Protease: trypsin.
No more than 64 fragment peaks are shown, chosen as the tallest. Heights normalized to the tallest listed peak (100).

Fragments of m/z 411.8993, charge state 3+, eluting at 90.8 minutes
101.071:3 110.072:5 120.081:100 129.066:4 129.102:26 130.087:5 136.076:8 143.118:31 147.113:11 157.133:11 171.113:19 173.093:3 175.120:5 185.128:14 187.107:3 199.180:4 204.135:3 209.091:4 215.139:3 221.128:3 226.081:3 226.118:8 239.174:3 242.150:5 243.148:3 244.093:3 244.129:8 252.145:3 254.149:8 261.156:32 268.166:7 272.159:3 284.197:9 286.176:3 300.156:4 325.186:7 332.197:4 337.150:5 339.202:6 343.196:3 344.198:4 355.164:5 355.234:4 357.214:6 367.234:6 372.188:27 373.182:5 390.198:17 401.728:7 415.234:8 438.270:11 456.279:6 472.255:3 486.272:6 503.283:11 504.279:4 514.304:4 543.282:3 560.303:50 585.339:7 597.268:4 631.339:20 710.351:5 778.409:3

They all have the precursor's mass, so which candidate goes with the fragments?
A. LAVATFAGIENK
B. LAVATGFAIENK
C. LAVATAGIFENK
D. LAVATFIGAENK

A

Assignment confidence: 0.99
Marked peaks:
immonium F	120.081
y5	560.303
y2	261.156
internal AV-CO	143.118
y3-H2O	372.188
y1-H2O	129.102
y6	631.339
internal AV	171.113
y3	390.198
b2	185.128
y1	147.113
a2	157.133
b5-H2O	438.270
y4	503.283
b3	284.197
internal VAT-H2O	254.149
y2-NH3	244.129
b6-H2O	585.339
b5	456.279
y1-NH3	130.087
internal AVA	242.150
b4	355.234
internal AG	129.066
internal GIE	300.156
y5-NH3	543.282
internal AVAT	343.196
internal EN	244.093
y4++	252.145
internal VAT	272.159
internal AT	173.093
internal AG-CO	101.071
internal EN-H2O	226.081
y7	778.409